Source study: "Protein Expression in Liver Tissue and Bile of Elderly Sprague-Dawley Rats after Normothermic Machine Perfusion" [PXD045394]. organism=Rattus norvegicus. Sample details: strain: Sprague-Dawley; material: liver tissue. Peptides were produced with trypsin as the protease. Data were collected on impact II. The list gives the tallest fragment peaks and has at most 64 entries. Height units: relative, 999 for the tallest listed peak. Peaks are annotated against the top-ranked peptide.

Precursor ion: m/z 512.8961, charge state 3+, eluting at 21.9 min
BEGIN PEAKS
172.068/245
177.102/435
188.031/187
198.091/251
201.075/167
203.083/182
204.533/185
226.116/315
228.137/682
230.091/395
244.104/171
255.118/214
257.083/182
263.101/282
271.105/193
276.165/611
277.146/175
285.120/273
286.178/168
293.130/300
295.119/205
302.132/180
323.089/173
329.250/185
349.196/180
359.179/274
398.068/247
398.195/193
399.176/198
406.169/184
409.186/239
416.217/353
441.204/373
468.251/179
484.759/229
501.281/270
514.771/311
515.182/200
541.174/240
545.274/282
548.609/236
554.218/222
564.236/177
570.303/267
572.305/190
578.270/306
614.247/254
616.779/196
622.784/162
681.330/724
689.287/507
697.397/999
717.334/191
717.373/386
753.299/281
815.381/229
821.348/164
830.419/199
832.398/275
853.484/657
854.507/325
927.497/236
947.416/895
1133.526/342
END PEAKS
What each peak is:
416.217: y4-NH3
570.303: y5
622.784: y11-NH3^2
717.373: y6
815.381: y7-NH3
832.398: y7
947.416: y8
1133.526: y10
ID: MGSQSVDDFHQGTK [0.90]
PTMs: none
Formula: C63H97N19O24S
Theoretical neutral mass: 1535.6675 Da
Error: -0.6 ppm
Bonds covered: 5 of 13
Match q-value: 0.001